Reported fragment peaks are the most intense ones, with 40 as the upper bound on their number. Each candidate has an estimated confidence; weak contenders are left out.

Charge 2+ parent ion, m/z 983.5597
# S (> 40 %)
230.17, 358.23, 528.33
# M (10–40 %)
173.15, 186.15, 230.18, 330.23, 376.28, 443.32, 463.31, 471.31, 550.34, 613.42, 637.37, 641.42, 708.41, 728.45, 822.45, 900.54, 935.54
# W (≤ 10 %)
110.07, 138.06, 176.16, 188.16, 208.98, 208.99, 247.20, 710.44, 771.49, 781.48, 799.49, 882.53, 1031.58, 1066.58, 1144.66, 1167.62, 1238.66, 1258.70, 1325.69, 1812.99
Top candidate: (tmt)-QLGISATMLNASSSK(tmt)
Chance of being right: 0.99
Alternative assignments: none found
Molecular formula: C78[13C]8H150N20[15N]2O27S
Precursor mass error: +4.0 ppm
Explained intensity: 88%
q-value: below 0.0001
Source protein: ATP-dependent DNA helicase Q1 (RECQL, P46063)
Position in protein: 153-167
Organism: Homo sapiens
Neutral mass: 1965.105 Da
Peaks accounted for: 376.28 is y1 +K(tmt), 463.31 is y2 +S, 550.34 is y3 +S, 637.37 is y4 +S, 708.41 is y5 +A, 822.45 is y6 +N, 935.54 is y7 +L, 1066.58 is y8 +M, 1167.62 is y9 +T, 1238.66 is y10 +A, 1325.69 is y11 +S, 358.23 is b1 +(tmt)-Q, 471.31 is b2 +L, 528.33 is b3 +G, 641.42 is b4 +I, 728.45 is b5 +S, 799.49 is b6 +A, 900.54 is b7 +T, 1031.58 is b8 +M, 1144.66 is b9 +L, 1258.70 is b10 +N, 710.44 is b5-H2O, 781.48 is b6-H2O, 882.53 is b7-H2O, 330.23 is a1, 443.32 is a2, 613.42 is a4, 771.49 is a6, 230.17 is whole tag

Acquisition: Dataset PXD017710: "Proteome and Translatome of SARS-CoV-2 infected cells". Sample origin: Homo sapiens. The peptides result from digestion with trypsin. MS2 spectra: HCD, acquired on Q Exactive HF.